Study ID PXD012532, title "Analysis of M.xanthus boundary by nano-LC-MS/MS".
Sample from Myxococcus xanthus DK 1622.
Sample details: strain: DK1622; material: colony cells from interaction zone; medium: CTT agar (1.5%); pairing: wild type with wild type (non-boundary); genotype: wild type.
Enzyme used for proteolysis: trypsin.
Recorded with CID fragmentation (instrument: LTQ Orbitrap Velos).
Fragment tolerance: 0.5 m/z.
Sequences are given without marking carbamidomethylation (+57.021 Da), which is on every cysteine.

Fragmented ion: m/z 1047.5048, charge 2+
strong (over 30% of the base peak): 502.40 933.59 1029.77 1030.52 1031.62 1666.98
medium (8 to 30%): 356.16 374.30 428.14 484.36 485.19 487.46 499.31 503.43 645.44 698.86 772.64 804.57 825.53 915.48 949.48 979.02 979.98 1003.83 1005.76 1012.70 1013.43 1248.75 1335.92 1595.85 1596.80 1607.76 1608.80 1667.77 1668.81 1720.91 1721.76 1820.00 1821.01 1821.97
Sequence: HHVISNASCTTNCLAPIAK (highly likely)
Molecular formula: C87H144N28O28S2
Theoretical neutral mass: 2093.0146 Da
Matched intensity: 39%
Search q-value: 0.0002
Taxon: Myxococcus xanthus
Order taken from the database: S5-A7, C9-N12, C13-L14, P16-K19
Peak identities: b(15) = 1666.98 | y(4) = 428.14 | y(16)+i = 1721.76 | y(16) = 1720.91 | y(18)²⁺ = 979.02 | y(15)²⁺ = 804.57 | y(15) = 1607.76 | y(17) = 1820.00 | y(12) = 1335.92 | y(17)+i = 1821.01 | b(3)-H2O = 356.16 | y(15)+i = 1608.80 | b(14)+i = 1596.80 | b(14) = 1595.85 | y(5) = 499.31 | b(4) = 487.46 | b(3) = 374.30 | y(11) = 1248.75 | y(7) = 772.64